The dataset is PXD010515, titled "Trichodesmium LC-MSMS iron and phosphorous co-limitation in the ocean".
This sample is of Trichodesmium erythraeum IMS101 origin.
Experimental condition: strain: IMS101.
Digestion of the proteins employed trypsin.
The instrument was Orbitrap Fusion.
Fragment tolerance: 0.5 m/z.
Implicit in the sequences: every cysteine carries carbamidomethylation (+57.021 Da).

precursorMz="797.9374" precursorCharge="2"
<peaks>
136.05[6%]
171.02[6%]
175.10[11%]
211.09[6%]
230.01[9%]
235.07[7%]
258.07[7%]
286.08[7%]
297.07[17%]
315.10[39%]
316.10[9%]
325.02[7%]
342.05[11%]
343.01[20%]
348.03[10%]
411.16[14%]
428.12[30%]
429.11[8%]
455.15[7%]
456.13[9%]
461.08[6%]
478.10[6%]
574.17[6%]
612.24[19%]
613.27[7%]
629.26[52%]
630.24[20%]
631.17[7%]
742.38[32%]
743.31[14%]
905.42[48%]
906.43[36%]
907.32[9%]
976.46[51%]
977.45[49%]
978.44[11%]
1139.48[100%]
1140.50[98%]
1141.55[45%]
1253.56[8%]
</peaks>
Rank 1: IGN(deam)GIYAYLPLMLR, probability 0.90
Mods: deamidation on N3
Elemental formula: C75H119N17O19S
Calculated mass: 1593.8589 Da
Mass error: +0.9 ppm
Intensity explained: 56%
Backbone bonds with an ion: 9 of 13
Source protein: Proline--tRNA ligase (proS, Q116D3)
Precursor neutral mass: 1593.860 Da
Order not fixed by the main ion series: I1-G2, P10-L13
Fragment assignments:
<peaks>
136.05[6%] = immonium Y
171.02[6%] = b2
175.10[11%] = y1
211.09[6%] = ?
230.01[9%] = ?
235.07[7%] = ?
258.07[7%] = a3
286.08[7%] = b3
297.07[17%] = ?
315.10[39%] = a4
316.10[9%] = ?
325.02[7%] = b4-H2O
342.05[11%] = ?
343.01[20%] = b4
348.03[10%] = ?
411.16[14%] = ?
428.12[30%] = a5
429.11[8%] = ?
455.15[7%] = ?
456.13[9%] = b5
461.08[6%] = ?
478.10[6%] = ?
574.17[6%] = ?
612.24[19%] = y5-NH3
613.27[7%] = y5-NH3 isotope
629.26[52%] = y5
630.24[20%] = y5 isotope
631.17[7%] = ?
742.38[32%] = y6
743.31[14%] = y6 isotope
905.42[48%] = y7
906.43[36%] = ?
907.32[9%] = ?
976.46[51%] = y8
977.45[49%] = ?
978.44[11%] = ?
1139.48[100%] = y9
1140.50[98%] = ?
1141.55[45%] = ?
1253.56[8%] = ?
</peaks>